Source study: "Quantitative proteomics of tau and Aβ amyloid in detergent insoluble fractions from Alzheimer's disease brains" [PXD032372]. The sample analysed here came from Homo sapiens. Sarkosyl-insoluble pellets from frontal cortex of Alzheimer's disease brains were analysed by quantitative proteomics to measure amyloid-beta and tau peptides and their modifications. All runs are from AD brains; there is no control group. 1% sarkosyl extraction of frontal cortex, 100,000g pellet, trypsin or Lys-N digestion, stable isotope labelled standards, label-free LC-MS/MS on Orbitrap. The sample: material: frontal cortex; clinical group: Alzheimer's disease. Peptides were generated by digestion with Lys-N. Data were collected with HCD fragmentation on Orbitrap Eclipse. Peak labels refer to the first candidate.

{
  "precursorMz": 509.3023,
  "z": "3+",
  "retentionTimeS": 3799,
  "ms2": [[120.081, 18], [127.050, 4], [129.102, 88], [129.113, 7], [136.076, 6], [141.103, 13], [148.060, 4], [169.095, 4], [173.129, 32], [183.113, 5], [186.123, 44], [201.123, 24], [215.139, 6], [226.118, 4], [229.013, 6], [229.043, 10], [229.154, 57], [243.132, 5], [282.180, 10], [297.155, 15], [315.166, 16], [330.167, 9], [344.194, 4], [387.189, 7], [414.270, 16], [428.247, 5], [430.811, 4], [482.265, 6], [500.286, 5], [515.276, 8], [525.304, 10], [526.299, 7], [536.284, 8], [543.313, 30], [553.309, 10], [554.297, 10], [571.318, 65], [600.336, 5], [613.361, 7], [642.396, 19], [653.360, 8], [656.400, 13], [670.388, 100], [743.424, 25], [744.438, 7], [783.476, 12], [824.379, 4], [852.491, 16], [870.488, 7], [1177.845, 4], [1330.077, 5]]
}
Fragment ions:
141.10 → b(2)-H2O^2+
173.13 → int(IS-CO)
183.11 → int(IS-H2O)
186.12 → b(1)
201.12 → int(IS)
215.14 → int(LE-CO)
229.15 → y(2)
243.13 → int(LE)
282.18 → b(2)-NH3
297.16 → int(EGK-H2O)
315.17 → int(EGK)
330.17 → int(SLE)
387.19 → int(SLEG)
414.27 → y(4)
428.25 → int(LEGK)
500.29 → b(5)
525.30 → y(5)-H2O
543.31 → y(5)
553.31 → b(6)-H2O
554.30 → b(6)-NH3
571.32 → b(6)
642.40 → a(7)
653.36 → b(7)-NH3
656.40 → y(6)
670.39 → b(7)
743.42 → y(7)
783.48 → b(8)
852.49 → b(9)-H2O
Proposed peptides:
- [+57.0215]-KLGGSAVISLEGKPL (leaning, 70%)
- K[+57.0215]LGGSAVISLEGKPL (doubtful, 15%)
From protein: Cofilin-1 (CFL1, P23528) | Position in protein: 152-166